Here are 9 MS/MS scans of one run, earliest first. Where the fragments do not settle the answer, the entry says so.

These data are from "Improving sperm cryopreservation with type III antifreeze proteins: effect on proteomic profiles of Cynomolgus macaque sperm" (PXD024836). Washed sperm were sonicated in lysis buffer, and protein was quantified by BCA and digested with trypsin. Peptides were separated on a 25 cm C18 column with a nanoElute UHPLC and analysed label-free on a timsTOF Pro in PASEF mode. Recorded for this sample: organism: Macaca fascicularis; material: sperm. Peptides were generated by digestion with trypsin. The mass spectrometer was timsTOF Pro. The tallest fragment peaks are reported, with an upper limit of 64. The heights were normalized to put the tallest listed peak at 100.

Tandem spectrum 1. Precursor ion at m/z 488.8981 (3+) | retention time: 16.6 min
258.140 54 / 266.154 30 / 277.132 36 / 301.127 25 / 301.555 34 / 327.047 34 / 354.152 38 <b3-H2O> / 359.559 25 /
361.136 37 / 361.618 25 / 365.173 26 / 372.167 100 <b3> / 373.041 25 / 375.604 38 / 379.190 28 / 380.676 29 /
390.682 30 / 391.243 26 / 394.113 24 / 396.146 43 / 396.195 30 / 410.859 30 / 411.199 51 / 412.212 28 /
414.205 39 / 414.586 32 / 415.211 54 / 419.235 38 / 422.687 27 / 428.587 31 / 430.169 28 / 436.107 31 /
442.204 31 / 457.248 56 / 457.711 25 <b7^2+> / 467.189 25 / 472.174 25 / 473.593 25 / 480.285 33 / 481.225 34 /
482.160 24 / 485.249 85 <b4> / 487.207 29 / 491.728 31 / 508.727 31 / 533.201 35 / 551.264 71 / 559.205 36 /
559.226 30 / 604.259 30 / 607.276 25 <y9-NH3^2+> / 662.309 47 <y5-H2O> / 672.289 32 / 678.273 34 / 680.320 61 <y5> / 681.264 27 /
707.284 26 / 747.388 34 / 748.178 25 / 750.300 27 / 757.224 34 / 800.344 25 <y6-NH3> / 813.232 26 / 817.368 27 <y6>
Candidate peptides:
1. AYHIYHEEFQK (confident, 98%)
Bond coverage: 5 of 10 | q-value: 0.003 | Neutral mass: 1463.672 Da | Peptide ends: one end was not made by the enzyme | Residues whose order the peaks leave open: A1-H3, E8-K11

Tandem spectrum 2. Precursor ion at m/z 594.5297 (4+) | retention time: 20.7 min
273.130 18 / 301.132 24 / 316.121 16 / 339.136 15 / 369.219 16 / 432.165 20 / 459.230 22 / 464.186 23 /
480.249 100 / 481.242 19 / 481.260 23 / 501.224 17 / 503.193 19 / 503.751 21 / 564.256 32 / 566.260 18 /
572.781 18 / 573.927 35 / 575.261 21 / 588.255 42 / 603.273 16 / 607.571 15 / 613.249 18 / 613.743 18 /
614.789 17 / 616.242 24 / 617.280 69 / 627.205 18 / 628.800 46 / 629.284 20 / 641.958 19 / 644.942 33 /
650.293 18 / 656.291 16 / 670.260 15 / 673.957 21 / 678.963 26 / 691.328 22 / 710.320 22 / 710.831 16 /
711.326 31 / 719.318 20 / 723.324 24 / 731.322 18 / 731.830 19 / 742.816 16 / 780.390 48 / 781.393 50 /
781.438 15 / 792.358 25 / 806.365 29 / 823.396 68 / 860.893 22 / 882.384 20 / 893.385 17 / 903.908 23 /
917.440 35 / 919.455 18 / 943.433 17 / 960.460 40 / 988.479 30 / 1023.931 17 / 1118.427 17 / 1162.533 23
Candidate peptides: no peptide assigned
Neutral mass: 2374.090 Da

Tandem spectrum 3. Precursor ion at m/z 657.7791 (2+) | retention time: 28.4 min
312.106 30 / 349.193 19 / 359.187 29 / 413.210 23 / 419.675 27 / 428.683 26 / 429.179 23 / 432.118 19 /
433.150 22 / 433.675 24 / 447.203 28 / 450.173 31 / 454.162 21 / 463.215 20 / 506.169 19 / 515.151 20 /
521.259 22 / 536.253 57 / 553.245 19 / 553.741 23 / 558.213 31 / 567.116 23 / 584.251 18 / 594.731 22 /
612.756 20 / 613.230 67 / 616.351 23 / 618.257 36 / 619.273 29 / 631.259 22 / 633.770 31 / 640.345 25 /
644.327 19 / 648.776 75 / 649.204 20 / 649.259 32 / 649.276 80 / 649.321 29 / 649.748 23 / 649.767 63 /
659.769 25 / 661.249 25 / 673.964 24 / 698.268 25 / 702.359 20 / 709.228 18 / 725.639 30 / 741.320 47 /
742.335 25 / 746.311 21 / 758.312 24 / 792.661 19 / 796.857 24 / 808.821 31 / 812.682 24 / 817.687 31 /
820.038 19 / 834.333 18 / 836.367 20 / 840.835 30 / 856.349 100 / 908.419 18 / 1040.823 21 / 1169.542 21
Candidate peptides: no confident match
Neutral mass: 1313.544 Da

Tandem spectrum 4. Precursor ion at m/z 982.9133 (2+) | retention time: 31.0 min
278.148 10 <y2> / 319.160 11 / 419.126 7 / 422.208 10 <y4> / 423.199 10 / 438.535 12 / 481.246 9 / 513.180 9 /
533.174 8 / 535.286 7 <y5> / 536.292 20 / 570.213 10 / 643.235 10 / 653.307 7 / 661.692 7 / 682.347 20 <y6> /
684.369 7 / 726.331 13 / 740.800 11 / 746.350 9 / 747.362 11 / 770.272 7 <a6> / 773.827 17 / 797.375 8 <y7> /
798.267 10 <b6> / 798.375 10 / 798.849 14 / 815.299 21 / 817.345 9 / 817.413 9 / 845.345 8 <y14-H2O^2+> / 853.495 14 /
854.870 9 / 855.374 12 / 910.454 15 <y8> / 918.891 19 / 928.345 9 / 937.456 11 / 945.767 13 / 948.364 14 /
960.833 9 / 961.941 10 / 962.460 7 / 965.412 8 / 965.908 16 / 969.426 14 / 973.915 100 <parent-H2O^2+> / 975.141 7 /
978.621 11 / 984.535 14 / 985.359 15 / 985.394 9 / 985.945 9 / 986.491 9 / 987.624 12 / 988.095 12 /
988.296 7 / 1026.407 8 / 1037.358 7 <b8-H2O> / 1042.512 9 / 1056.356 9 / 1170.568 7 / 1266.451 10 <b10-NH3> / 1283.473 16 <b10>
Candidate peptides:
1. EQC(+57.02)QDHQELDFISGMK (probable, 90%)
Bond coverage: 7 of 15 | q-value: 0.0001 | Neutral mass: 1963.812 Da | Peptide ends: one end was not made by the enzyme | Residues whose order the peaks leave open: E1-H6, Q7-E8, S13-G14, M15-K16

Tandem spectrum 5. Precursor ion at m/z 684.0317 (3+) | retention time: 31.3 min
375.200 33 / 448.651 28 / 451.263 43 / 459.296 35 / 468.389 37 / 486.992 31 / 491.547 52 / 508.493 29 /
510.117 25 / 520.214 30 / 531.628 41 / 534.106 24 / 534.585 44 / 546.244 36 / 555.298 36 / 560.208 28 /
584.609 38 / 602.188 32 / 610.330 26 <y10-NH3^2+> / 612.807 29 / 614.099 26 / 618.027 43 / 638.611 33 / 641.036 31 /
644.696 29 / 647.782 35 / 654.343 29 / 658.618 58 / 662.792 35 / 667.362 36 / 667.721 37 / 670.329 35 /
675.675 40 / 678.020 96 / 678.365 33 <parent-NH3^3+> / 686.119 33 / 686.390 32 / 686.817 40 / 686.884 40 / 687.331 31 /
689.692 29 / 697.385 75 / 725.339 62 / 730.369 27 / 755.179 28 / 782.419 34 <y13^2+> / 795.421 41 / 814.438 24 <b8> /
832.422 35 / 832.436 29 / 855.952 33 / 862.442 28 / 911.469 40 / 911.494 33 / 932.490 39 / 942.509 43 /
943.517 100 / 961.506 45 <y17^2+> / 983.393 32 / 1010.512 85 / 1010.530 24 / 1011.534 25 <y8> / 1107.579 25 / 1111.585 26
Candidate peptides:
1. KGSLTPTEKPTN(+0.98)VQVFFR (unlikely, 30%)
2. KGSLTPTEKPTNVQ(+0.98)VFFR (unlikely, 20%)
Positional isomers that this scan does not fully resolve.
Neutral mass: 2049.073 Da

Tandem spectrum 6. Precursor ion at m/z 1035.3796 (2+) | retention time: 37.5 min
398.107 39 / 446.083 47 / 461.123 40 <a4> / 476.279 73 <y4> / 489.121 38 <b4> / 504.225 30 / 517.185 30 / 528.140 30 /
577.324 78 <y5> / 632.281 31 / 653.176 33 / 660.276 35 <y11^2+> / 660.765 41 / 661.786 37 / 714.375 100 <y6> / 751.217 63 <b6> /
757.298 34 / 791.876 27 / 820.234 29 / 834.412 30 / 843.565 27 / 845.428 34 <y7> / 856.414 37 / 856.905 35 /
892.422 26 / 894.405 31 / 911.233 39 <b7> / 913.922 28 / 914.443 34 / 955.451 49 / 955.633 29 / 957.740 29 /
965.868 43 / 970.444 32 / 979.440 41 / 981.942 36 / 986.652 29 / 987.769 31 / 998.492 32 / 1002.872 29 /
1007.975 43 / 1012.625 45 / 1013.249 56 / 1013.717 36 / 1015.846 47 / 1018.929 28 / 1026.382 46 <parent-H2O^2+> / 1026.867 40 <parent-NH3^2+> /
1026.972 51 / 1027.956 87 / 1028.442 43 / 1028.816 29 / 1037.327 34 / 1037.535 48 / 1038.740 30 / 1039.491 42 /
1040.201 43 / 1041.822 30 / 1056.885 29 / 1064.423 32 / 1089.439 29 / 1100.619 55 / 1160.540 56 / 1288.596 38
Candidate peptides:
1. C(+57.02)AN(-17.03)C(+57.02)FDC(+57.02)PGC(+57.02)MHTLSTR (possible, 40%)
Neutral mass: 2068.745 Da

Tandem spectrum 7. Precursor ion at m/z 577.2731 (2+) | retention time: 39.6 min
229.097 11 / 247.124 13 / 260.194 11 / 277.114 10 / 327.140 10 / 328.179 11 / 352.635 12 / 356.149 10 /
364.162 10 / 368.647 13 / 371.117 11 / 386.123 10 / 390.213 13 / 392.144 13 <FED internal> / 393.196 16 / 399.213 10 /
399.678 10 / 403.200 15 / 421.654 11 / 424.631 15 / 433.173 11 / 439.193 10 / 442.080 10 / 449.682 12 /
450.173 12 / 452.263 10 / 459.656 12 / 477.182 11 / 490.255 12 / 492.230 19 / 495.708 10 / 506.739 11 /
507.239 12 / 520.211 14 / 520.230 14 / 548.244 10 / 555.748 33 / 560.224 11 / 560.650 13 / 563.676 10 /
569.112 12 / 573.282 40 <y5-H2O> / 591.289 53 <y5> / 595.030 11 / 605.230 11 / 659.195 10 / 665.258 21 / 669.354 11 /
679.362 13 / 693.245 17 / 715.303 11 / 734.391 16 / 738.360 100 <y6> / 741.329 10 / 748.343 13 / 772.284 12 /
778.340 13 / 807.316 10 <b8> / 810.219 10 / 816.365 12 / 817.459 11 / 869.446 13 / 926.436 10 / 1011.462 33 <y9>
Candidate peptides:
1. AAGS(-18.01)FFEDLSK (unlikely, 35%)
Neutral mass: 1152.532 Da

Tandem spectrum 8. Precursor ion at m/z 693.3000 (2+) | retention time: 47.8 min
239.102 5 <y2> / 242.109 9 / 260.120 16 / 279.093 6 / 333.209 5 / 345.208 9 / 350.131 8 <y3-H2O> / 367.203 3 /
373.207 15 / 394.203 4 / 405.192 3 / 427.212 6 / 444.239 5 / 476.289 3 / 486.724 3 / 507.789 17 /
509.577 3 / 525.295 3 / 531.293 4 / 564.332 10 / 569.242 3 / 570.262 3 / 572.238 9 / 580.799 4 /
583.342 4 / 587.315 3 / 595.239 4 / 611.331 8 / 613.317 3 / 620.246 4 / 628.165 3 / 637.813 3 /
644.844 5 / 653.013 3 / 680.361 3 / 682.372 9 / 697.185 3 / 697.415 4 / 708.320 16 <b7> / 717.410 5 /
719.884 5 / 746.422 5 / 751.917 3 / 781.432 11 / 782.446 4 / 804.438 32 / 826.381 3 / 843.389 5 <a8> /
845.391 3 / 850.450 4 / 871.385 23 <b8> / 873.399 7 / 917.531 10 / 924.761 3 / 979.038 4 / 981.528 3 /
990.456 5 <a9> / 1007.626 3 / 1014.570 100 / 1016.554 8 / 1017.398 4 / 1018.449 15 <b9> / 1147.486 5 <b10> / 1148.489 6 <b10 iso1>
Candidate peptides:
1. LHDGGLDYFEGY (likely, 70%)
Neutral mass: 1384.585 Da

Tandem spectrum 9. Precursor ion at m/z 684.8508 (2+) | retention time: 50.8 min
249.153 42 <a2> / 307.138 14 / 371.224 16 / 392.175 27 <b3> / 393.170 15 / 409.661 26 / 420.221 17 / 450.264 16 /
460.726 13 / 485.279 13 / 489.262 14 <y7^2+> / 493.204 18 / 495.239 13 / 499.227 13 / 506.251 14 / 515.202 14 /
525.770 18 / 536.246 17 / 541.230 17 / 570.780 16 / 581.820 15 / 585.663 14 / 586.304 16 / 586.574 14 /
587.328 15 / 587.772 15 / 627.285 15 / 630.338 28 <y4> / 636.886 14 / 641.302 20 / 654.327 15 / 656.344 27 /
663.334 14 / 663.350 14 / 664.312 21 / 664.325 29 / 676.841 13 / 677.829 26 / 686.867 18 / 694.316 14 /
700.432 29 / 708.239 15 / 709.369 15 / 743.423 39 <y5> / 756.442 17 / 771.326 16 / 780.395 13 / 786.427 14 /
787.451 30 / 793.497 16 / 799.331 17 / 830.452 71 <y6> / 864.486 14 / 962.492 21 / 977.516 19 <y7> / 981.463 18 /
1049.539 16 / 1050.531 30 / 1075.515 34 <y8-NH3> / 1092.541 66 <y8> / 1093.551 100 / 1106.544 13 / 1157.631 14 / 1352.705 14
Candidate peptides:
1. YLDFSLFK(+43.01)HR (probable, 85%)
Bond coverage: 5 of 9 | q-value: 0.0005 | Neutral mass: 1367.687 Da | Residues whose order the peaks leave open: Y1-L2, F7-R10